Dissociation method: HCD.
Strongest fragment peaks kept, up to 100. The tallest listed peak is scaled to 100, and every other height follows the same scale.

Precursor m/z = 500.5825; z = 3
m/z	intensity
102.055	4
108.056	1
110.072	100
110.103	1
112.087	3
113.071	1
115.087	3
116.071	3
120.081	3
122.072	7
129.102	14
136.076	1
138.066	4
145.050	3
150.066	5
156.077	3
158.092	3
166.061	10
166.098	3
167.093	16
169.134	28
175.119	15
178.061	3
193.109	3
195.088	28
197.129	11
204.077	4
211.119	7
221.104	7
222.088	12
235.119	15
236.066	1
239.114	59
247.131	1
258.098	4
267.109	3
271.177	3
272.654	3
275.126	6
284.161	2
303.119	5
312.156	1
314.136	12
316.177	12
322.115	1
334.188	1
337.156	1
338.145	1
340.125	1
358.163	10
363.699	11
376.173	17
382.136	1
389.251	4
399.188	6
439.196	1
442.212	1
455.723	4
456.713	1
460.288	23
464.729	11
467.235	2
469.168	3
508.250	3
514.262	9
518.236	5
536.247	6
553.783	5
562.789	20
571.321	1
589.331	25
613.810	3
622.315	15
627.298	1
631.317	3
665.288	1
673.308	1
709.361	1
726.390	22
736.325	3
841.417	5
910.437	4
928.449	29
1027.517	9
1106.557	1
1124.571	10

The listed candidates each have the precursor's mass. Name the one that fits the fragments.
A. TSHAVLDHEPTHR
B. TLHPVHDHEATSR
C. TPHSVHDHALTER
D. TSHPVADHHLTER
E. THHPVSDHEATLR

E
b and y ions that find a matching peak: 1 for A, 1 for B, 5 for C, 1 for D and 16 for E.

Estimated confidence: 0.99
Peak annotations:
* 175.119 = y1
* 389.251 = y3
* 460.288 = y4
* 589.331 = y5
* 726.390 = y6
* 363.699 = y6^2
* 841.417 = y7
* 928.449 = y8
* 464.729 = y8^2
* 1027.517 = y9
* 514.262 = y9^2
* 1124.571 = y10
* 562.789 = y10^2
* 631.317 = y11^2
* 239.114 = b2
* 376.173 = b3
* 158.092 = y1-NH3
* 271.177 = y2-NH3
* 571.321 = y5-H2O
* 709.361 = y6-NH3
* 910.437 = y8-H2O
* 455.723 = y8-H2O^2
* 1106.557 = y10-H2O
* 553.783 = y10-H2O^2
* 622.315 = y11-H2O^2
* 221.104 = b2-H2O
* 358.163 = b3-H2O
* 211.119 = a2
* 169.134 = PV-CO internal
* 197.129 = PV internal
* 235.119 = HP internal
* 247.131 = HH-CO internal
* 267.109 = HE internal
* 275.126 = HH internal
* 284.161 = PVS internal
* 322.115 = SDH-H2O internal
* 334.188 = HPV internal
* 338.145 = HEA internal
* 340.125 = SDH internal
* 382.136 = DHE internal
* 399.188 = PVSD internal
* 439.196 = VSDH internal
* 469.168 = SDHE internal
* 536.247 = PVSDH internal
* 665.288 = PVSDHE internal
* 102.055 = imm. E
* 110.072 = imm. H
* 112.087 = imm. R-NH3